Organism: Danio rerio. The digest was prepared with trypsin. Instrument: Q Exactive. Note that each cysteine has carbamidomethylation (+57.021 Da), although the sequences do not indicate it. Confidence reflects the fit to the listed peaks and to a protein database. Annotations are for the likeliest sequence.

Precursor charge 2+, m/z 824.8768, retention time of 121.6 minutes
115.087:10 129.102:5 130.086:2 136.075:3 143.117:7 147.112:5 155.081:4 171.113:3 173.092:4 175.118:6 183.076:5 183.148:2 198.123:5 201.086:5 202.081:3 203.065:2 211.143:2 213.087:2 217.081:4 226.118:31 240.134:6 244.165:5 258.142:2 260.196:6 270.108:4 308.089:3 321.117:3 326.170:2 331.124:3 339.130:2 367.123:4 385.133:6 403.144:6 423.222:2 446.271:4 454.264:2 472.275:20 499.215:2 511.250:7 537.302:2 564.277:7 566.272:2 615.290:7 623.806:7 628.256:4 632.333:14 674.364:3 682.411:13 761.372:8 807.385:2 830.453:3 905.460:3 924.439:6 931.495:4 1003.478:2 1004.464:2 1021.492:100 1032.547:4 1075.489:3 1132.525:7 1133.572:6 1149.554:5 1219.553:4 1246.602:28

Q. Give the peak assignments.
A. y1 at 175.12; y4 at 446.27; y6 at 632.33; y7 at 761.37; y8 at 924.44; y9 at 1021.49; y9²⁺ at 511.25; y10 at 1149.55; y11 at 1246.60; y11²⁺ at 623.81; b2 at 201.09; b4 at 403.14; b6 at 628.26; y9-H2O at 1003.48; y9-NH3 at 1004.46; y10-NH3 at 1132.53; y10-H2O²⁺ at 566.27; y11-NH3²⁺ at 615.29; b2-H2O at 183.08; b3-H2O at 270.11; b4-H2O at 385.13; a2 at 173.09; internal-PQ-CO at 198.12; internal-SD at 203.07; internal-DP at 213.09; internal-ES at 217.08; internal-PQ at 226.12; imm Y at 136.08

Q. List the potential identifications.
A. {"EASDPQPYEGESALR": "confident"}

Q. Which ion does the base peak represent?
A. At m/z 1021.492 the ion is y9, which denotes the last 9 residues (PYEGESALR), charge 1+.

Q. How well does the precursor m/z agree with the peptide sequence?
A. By calculation the m/z is 824.8761, which means an error of +0.9 ppm.